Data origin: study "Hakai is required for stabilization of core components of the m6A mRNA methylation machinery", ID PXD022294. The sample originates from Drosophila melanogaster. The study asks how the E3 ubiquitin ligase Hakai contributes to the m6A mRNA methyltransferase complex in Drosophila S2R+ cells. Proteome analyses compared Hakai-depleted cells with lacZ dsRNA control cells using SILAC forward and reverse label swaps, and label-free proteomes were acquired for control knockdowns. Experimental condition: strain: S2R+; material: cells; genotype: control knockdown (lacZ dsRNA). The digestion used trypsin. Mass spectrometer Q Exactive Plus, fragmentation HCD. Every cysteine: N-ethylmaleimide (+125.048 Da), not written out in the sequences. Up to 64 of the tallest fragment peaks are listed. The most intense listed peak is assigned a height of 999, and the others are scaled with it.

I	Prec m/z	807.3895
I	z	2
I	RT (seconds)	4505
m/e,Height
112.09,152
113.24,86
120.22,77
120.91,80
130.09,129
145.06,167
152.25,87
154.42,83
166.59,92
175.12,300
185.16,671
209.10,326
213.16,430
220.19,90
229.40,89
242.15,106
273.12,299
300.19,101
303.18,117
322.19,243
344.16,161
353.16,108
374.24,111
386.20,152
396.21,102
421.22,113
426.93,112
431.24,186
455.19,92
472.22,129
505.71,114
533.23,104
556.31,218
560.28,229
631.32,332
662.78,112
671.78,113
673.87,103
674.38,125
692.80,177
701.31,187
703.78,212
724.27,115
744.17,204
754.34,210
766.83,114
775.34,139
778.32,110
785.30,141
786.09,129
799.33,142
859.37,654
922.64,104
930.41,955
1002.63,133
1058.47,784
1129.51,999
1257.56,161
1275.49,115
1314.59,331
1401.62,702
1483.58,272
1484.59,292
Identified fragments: immonium R-NH3 at 112.09, internal-SG at 145.06, y1 at 175.12, a2 at 185.16, b2 at 213.16, internal-SGQ at 273.12, b3 at 300.19, y2 at 303.18, internal-SGQA at 344.16, y3 at 431.24, b6 at 556.31, y4 at 560.28, y5 at 631.32, y12-NH3(2+) at 692.80, y12(2+) at 701.31, y6 at 859.37, y7 at 930.41, y8 at 1058.47, y9 at 1129.51, y10 at 1257.56, y11 at 1314.59, y12 at 1401.62
Sequence: LVSGQAQACAEQQR (0.99)
Intensity explained: 60% | Bonds covered: 12 of 13 | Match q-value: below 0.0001 | From protein: BcDNA.LD23876 (Dmel\CG11970, Q9Y0Z1) | Organism: Drosophila melanogaster | Measured neutral mass: 1612.764 Da | Stretches of unproven order: L1-V2